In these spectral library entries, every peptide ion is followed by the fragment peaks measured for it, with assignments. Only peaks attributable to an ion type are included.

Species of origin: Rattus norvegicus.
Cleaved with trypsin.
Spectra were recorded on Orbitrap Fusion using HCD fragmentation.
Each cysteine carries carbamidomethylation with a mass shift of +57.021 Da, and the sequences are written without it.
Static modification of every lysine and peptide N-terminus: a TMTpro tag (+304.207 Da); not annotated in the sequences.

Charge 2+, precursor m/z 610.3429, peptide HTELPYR
136.08 : 23 (Y immonium) | 158.09 : 18 (y(1)-NH3) | 175.12 : 78 (y(1)) | 305.21 : 100 (whole tag) | 321.16 : 20 (y(2)-NH3)
393.23 : 11 (b(4)++) | 414.28 : 14 (a(1)) | 418.21 : 54 (y(3)-NH3) | 435.23 : 40 (y(3)) | 442.27 : 27 (b(1))
531.29 : 14 (y(4)-NH3) | 543.32 : 9 (b(2)) | 548.32 : 76 (y(4)) | 672.36 : 36 (b(3)) | 778.41 : 16 (y(6))
785.45 : 22 (b(4))
Assignment confidence: 98%

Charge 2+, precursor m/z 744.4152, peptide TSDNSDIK
305.21 : 59 (whole tag) | 378.27 : 21 (a(1)) | 406.26 : 33 (b(1)) | 451.32 : 79 (y(1)) | 493.29 : 12 (b(2))
564.41 : 79 (y(2)) | 608.32 : 80 (b(3)) | 679.43 : 8 (y(3)) | 722.36 : 34 (b(4)) | 735.41 : 6 (precursor-H2O++)
766.46 : 20 (y(4)) | 809.40 : 12 (b(5)) | 862.49 : 7 (y(5)-H2O) | 880.51 : 23 (y(5)) | 906.41 : 5 (b(6)-H2O)
907.40 : 8 (b(6)-NH3) | 924.43 : 100 (b(6)) | 1009.51 : 7 (a(7)) | 1037.51 : 21 (b(7)) | 1082.57 : 6 (y(7))
Assignment confidence: 99%

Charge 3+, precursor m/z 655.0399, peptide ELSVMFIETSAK
120.08 : 73 (F immonium) | 215.14 : 3 (internal IE-CO) | 233.16 : 16 (internal FI-CO) | 243.13 : 8 (internal IE) | 251.12 : 5 (internal MF-CO)
261.16 : 4 (internal FI) | 261.68 : 3 (y(2)++) | 279.12 : 4 (internal MF) | 305.21 : 17 (whole tag) | 406.26 : 4 (a(1))
420.24 : 3 (y(5)++) | 434.26 : 21 (b(1)) | 451.32 : 71 (y(1)) | 522.36 : 47 (y(2)) | 547.34 : 17 (b(2))
606.38 : 3 (a(3)) | 609.39 : 32 (y(3)) | 616.36 : 25 (b(3)-H2O) | 634.37 : 42 (b(3)) | 705.45 : 11 (a(4))
710.44 : 21 (y(4)) | 715.43 : 25 (b(4)-H2O) | 733.44 : 88 (b(4)) | 821.47 : 6 (y(5)-H2O) | 836.48 : 4 (a(5))
839.48 : 10 (y(5)) | 864.48 : 100 (b(5)) | 983.56 : 7 (a(6)) | 1011.55 : 29 (b(6)) | 1096.65 : 3 (a(7))
1124.63 : 3 (b(7))
Assignment confidence: 99%

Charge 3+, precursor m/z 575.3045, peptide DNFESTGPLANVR
120.08 : 100 (F immonium) | 155.08 : 11 (internal GP) | 158.09 : 5 (y(1)-NH3) | 175.12 : 26 (y(1)) | 183.15 : 15 (internal PL-CO)
186.09 : 5 (internal AN) | 186.12 : 5 (internal NV-CO) | 211.14 : 7 (internal PL) | 214.12 : 3 (internal NV) | 257.16 : 6 (y(2)-NH3)
268.17 : 3 (internal GPL) | 274.19 : 4 (y(2)) | 277.12 : 3 (internal FE) | 282.18 : 4 (internal PLA) | 305.21 : 10 (whole tag)
335.21 : 6 (y(6)++) | 371.20 : 6 (y(3)-NH3) | 388.23 : 9 (y(3)) | 396.23 : 4 (internal PLAN) | 420.24 : 31 (b(1))
442.24 : 2 (y(4)-NH3) | 459.27 : 31 (y(4)) | 495.29 : 2 (internal PLANV) | 506.29 : 13 (a(2)) | 534.29 : 85 (b(2))
572.35 : 19 (y(5)) | 652.38 : 2 (y(6)-NH3) | 653.36 : 23 (a(3)) | 669.41 : 26 (y(6)) | 681.35 : 28 (b(3))
726.43 : 20 (y(7)) | 782.40 : 3 (a(4)) | 810.40 : 8 (b(4)) | 827.47 : 7 (y(8)) | 828.48 : 7 (y(8) 13C)
879.42 : 4 (b(5)-H2O) | 914.51 : 10 (y(9))
Assignment confidence: 99%